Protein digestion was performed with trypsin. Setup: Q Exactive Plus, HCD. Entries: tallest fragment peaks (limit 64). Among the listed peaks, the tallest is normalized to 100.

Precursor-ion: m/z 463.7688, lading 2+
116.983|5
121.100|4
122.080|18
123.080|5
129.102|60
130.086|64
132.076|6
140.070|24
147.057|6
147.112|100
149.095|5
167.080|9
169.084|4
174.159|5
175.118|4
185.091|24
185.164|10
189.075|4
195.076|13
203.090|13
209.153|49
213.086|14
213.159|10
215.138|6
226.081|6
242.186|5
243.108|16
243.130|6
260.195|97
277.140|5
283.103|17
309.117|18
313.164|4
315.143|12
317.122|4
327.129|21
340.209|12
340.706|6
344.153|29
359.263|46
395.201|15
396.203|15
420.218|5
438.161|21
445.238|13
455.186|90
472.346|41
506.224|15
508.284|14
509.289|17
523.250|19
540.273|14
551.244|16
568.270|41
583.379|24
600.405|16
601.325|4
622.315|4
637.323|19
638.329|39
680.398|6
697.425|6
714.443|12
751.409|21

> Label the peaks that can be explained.
147.112 y1 +K, 260.195 y2 +I, 359.263 y3 +V, 472.346 y4 +L, 600.405 y5 +Q, 714.443 y6 +N, 213.086 b2 +(pyro)-QT, 327.129 b3 +N, 455.186 b4 +Q, 568.270 b5 +L, 129.102 y1-H2O, 130.086 y1-NH3, 242.186 y2-H2O, 583.379 y5-NH3, 697.425 y6-NH3, 195.076 b2-H2O, 309.117 b3-H2O, 438.161 b4-NH3, 551.244 b5-NH3, 185.091 a2, 540.273 a5, 185.164 LV-CO internal, 213.159 LV internal, 243.108 NQ internal, 344.153 TNQ internal

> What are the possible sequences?
(pyro)-QTNQLVIK (99%)

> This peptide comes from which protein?
Leucine-responsive regulatory protein (VC_1904, Q9KQU4), residues 155 to 162.

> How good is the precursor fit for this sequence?
The error is -0.3 ppm relative to the theoretical m/z of 463.7689.

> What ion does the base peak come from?
For m/z 147.112, the assignment is y1: the last residue (K), charge 1+.

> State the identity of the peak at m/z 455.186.
The ion b4 gives the peak at m/z 455.186; it corresponds to the first 4 residues (QTNQ), charge 1+.